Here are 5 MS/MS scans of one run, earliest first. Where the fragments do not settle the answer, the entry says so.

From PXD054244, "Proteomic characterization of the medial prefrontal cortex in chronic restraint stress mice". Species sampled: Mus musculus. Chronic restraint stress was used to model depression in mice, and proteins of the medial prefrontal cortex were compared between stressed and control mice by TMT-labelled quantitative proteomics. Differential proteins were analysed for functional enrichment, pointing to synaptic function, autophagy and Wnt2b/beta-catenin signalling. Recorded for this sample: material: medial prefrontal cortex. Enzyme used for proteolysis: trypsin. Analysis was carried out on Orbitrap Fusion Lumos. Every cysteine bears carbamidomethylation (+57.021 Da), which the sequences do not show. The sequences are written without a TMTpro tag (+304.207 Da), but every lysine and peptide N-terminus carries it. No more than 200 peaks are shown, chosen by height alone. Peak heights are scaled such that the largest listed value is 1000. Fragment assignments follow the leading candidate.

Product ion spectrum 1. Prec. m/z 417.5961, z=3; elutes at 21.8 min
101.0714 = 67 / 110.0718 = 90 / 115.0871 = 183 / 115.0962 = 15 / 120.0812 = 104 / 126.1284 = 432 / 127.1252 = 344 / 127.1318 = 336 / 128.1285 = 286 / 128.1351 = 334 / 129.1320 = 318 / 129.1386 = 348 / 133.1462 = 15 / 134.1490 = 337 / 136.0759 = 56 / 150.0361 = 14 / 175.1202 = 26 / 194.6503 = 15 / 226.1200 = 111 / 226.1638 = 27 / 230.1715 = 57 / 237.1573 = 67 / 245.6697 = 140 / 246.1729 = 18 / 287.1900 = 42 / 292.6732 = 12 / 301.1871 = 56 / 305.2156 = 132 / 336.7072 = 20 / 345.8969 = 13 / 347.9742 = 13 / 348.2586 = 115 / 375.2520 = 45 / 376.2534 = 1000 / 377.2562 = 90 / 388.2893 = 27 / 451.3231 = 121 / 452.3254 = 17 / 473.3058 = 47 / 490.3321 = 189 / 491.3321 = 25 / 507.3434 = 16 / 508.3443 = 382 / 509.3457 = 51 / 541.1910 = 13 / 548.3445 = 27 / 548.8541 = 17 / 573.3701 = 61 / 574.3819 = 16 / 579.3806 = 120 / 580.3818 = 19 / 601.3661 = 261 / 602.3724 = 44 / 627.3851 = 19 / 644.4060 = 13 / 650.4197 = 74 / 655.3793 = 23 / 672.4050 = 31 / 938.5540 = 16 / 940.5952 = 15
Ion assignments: 376.2534 b1, 126.1284 reporter ion, 508.3443 y2, 129.1386 reporter ion, 127.1252 reporter ion, 134.1490 reporter ion, 127.1318 reporter ion, 128.1351 reporter ion, 129.1320 reporter ion, 128.1285 reporter ion, 601.3661 b3, 490.3321 y2-H2O, 305.2156 tag ion, 451.3231 y1, 579.3806 y3, 348.2586 a1, 226.1200 internal PQ, 377.2562 b1 iso1, 650.4197 y4, 101.0714 immonium Q, 573.3701 a3, 509.3457 y2 iso1, 473.3058 b2, 602.3724 b3 iso1, 672.4050 b4, 226.1638 y1++, 491.3321 y2-H2O iso1, 655.3793 b4-NH3, 580.3818 y3 iso1, 452.3254 y1 iso1, 133.1462 reporter ion, 644.4060 a4
Likeliest peptide: APQAAGK (near certain, 99%)
Formula: C43[13C]14H97N11[15N]4O15
Theoretical neutral mass: 1249.7640 Da
Explained intensity: 83%
Bonds covered: 6 of 6
Precursor neutral mass: 1249.766 Da

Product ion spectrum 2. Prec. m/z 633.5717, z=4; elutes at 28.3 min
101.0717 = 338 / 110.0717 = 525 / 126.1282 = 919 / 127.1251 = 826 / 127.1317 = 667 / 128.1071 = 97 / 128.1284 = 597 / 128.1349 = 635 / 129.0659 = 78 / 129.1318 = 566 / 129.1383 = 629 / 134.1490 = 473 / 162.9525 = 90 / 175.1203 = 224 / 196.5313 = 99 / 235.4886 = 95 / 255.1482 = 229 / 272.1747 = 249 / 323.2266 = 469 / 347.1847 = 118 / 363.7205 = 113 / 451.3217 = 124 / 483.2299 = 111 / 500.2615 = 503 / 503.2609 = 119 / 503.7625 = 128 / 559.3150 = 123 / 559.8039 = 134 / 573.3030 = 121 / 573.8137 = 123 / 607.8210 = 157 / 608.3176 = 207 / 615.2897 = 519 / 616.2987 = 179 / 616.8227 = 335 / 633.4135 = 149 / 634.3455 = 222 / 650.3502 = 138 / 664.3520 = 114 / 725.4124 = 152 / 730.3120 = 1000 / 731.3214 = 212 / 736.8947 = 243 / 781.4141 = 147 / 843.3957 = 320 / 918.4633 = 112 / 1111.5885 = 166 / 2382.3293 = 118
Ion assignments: 730.3120 y6, 126.1282 reporter ion, 127.1251 reporter ion, 127.1317 reporter ion, 128.1349 reporter ion, 129.1383 reporter ion, 128.1284 reporter ion, 129.1318 reporter ion, 110.0717 immonium H, 615.2897 y5, 500.2615 y4, 134.1490 reporter ion, 101.0717 immonium Q, 616.8227 b8++, 843.3957 y7, 272.1747 y2, 736.8947 b11-NH3++, 255.1482 y2-NH3, 175.1203 y1, 731.3214 y6 iso1, 608.3176 b8-NH3++, 616.2987 y5 iso1, 607.8210 b8-H2O++, 573.3030 b7++, 664.3520 b9-H2O++, 483.2299 y4-NH3, 129.0659 internal GA
Likeliest peptide: NLHQSNFSLSGAQIDDNNPR (very likely, 90%)
Formula: C100[13C]7H168N32[15N]2O37
Theoretical neutral mass: 2530.2485 Da
Explained intensity: 78%
Bonds covered: 8 of 19
Precursor neutral mass: 2530.258 Da

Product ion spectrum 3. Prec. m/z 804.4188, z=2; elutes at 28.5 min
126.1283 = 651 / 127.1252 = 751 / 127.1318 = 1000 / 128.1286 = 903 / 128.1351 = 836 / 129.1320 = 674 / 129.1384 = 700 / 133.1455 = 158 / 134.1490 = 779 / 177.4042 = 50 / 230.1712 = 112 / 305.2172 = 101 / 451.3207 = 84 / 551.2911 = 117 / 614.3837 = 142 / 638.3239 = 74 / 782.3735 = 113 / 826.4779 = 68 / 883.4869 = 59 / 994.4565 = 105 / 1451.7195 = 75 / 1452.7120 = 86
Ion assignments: 127.1318 reporter ion, 128.1286 reporter ion, 128.1351 reporter ion, 134.1490 reporter ion, 127.1252 reporter ion, 129.1384 reporter ion, 129.1320 reporter ion, 126.1283 reporter ion, 133.1455 reporter ion, 614.3837 y2, 551.2911 b2, 782.3735 b5, 994.4565 b7, 305.2172 tag ion, 451.3207 y1, 638.3239 b3, 826.4779 y4, 883.4869 y5
Likeliest peptide: MDSSGPDYK (near certain, 99%)
Formula: C57[13C]14H112N12[15N]4O23S
Theoretical neutral mass: 1606.8158 Da
Explained intensity: 96%
Bonds covered: 6 of 8
Precursor neutral mass: 1606.823 Da

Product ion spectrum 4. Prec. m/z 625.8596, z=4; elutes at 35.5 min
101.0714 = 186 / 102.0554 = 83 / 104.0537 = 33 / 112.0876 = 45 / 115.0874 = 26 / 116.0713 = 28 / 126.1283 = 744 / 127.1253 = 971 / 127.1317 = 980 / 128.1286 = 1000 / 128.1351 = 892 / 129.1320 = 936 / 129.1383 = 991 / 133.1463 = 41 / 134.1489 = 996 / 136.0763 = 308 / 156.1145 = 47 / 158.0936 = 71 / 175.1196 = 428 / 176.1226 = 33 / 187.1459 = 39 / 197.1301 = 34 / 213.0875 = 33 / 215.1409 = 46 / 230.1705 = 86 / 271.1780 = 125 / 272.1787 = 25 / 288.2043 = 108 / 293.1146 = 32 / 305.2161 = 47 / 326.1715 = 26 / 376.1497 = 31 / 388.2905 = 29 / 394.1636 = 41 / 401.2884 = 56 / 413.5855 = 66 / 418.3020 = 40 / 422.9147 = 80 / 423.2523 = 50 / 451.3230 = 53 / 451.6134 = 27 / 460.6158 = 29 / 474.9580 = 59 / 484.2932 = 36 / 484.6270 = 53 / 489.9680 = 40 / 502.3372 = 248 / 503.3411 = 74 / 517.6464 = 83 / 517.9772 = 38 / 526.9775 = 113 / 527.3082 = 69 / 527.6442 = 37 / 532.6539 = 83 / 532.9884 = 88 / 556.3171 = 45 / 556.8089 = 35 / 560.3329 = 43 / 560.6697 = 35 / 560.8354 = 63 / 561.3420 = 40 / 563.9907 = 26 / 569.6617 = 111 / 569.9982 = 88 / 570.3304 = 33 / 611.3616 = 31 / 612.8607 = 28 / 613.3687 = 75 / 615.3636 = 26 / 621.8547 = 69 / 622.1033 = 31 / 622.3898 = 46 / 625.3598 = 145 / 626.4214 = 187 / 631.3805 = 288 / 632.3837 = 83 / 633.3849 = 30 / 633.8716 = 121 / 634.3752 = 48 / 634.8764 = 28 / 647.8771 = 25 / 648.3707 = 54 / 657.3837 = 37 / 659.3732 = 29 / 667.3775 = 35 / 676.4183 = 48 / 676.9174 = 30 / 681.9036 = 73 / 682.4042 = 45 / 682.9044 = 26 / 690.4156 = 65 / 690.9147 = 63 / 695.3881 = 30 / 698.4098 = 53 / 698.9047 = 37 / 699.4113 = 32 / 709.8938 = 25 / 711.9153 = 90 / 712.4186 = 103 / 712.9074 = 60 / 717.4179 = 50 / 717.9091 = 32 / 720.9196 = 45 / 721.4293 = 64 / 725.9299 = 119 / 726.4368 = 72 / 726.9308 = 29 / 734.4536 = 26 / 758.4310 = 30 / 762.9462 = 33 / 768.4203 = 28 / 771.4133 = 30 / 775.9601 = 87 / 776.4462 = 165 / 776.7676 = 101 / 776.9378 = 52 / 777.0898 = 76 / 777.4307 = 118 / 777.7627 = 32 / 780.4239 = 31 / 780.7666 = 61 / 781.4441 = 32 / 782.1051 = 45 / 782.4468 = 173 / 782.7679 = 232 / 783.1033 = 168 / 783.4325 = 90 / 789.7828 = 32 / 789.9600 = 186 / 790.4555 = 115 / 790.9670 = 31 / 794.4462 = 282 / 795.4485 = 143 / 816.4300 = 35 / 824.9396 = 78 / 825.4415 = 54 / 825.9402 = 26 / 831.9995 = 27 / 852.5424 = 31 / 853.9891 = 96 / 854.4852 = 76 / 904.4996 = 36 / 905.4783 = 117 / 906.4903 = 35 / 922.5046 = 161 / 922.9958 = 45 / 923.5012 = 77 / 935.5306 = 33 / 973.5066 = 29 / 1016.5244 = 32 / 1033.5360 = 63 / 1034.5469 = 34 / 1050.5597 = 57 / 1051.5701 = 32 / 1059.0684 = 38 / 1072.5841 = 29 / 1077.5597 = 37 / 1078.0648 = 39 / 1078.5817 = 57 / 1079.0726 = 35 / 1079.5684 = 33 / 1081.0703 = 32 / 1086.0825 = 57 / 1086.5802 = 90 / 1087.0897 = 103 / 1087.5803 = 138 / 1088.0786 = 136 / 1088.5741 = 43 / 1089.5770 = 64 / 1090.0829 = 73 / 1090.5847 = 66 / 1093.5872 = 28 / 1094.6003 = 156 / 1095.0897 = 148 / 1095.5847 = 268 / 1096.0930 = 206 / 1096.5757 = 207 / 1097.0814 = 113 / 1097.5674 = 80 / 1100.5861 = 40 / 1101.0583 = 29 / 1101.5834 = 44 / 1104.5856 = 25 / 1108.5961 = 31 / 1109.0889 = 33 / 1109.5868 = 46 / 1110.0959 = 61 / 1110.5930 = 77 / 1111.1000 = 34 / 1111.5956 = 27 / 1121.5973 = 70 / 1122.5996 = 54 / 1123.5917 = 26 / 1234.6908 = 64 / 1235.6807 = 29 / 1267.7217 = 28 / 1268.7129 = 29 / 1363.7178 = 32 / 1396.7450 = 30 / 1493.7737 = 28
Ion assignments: 128.1286 reporter ion, 134.1489 reporter ion, 129.1383 reporter ion, 127.1317 reporter ion, 127.1253 reporter ion, 129.1320 reporter ion, 128.1351 reporter ion, 126.1283 reporter ion, 175.1196 y1, 136.0763 immonium Y, 631.3805 y5, 794.4462 y6, 502.3372 y4, 789.9600 b8++, 101.0714 immonium Q, 922.5046 y7, 795.4485 y6 iso1, 271.1780 y2-NH3, 633.8716 b5++, 725.9299 b7++, 905.4783 y7-NH3, 790.4555 b8++ iso1, 526.9775 b8+++, 569.6617 b9+++, 288.2043 y2, 853.9891 b9++, 569.9982 b9+++ iso1, 102.0554 immonium E, 632.3837 y5 iso1, 422.9147 b5+++, 824.9396 y13++, 923.5012 y7 iso1, 854.4852 b9++ iso1, 613.3687 y5-H2O, 503.3411 y4 iso1, 681.9036 b6-NH3++, 726.4368 b7++ iso1, 158.0936 y1-NH3, 1121.5973 y9, 527.3082 b8+++ iso1, 690.4156 b6++, 1234.6908 y10, 1033.5360 y8-NH3, 690.9147 b6++ iso1, 560.8354 b4-NH3++, 1050.5597 y8, 401.2884 y3, 825.4415 y13++ iso1, 1122.5996 y9 iso1, 484.6270 b7+++ iso1, 717.4179 b7-NH3++, 423.2523 b5+++ iso1, 634.3752 b5++ iso1, 305.2161 tag ion, 215.1409 internal TI, 112.0876 immonium R-NH3, 682.4042 b6-NH3++ iso1, 394.1636 internal YET, 133.1463 reporter ion, 561.3420 b4-NH3++ iso1, 187.1459 internal TI-CO, 527.6442 b8+++ iso2, 904.4996 y7-H2O, 484.2932 b7+++, 816.4300 y13-NH3++, 1034.5469 y8-NH3 iso1, 197.1301 internal TI-H2O, 935.5306 b10++, 570.3304 b9+++ iso2, 176.1226 y1 iso1, 1051.5701 y8 iso1, 293.1146 internal YE, 781.4441 b8-NH3++, 1363.7178 y11, 852.5424 b2, 376.1497 internal YET-H2O, 633.3849 y5 iso2, 460.6158 b6+++, 634.8764 b5++ iso2, 682.9044 b6-NH3++ iso2, 825.9402 y13++ iso2, 1104.5856 y9-NH3, 272.1787 y2-NH3 iso1
Likeliest peptide: KDREELAQQYETILR (near certain, 99%)
Formula: C97[13C]14H184N26[15N]4O34
Theoretical neutral mass: 2499.3942 Da
Explained intensity: 66%
Bonds covered: 12 of 14
Precursor neutral mass: 2499.409 Da

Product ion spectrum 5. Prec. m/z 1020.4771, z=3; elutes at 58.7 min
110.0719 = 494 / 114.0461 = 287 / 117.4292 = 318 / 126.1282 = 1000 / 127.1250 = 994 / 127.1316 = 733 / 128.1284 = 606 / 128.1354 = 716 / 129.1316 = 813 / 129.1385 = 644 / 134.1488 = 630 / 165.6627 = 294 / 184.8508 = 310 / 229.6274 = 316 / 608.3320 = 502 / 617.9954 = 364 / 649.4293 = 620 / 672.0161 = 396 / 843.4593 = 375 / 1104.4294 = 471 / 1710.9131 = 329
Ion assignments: 126.1282 reporter ion, 127.1250 reporter ion, 129.1316 reporter ion, 127.1316 reporter ion, 128.1354 reporter ion, 129.1385 reporter ion, 134.1488 reporter ion, 649.4293 y3, 128.1284 reporter ion, 1104.4294 b6
Likeliest peptide: M[+15.9949]SEM[+15.9949]CEVLVYDSWEAEDPTK (toss-up, 60%) / something else (toss-up, 40%)
Precursor neutral mass: 3058.409 Da